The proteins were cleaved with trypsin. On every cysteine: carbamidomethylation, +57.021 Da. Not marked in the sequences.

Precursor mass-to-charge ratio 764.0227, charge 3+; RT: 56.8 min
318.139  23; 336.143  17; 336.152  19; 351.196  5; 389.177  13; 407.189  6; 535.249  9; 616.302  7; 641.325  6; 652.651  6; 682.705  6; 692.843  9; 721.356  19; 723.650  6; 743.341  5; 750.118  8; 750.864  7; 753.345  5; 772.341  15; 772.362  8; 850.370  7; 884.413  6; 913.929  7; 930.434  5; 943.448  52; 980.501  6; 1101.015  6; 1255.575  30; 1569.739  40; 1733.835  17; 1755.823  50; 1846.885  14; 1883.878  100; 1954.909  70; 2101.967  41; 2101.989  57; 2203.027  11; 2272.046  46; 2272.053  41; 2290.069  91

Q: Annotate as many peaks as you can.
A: 351.196 [y3], 772.362 [y6], 930.434 [y8], 1255.575 [y11], 1569.739 [y14], 1755.823 [y15], 913.929 [y16²⁺], 1883.878 [y17], 1954.909 [y18], 2101.989 [y19], 2203.027 [y20], 336.152 [b3], 407.189 [b4], 535.249 [b6], 850.370 [b8], 616.302 [b12²⁺], 318.139 [b3-H2O], 389.177 [b4-H2O], 750.864 [b15-H2O²⁺], 2290.069 [parent]

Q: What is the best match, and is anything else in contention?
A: STFAGAWEGKPVESAYEEFGK
Reliability: very strong, 99%
Next best: nothing close

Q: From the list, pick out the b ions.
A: b3, b4, b6, b8 and b12.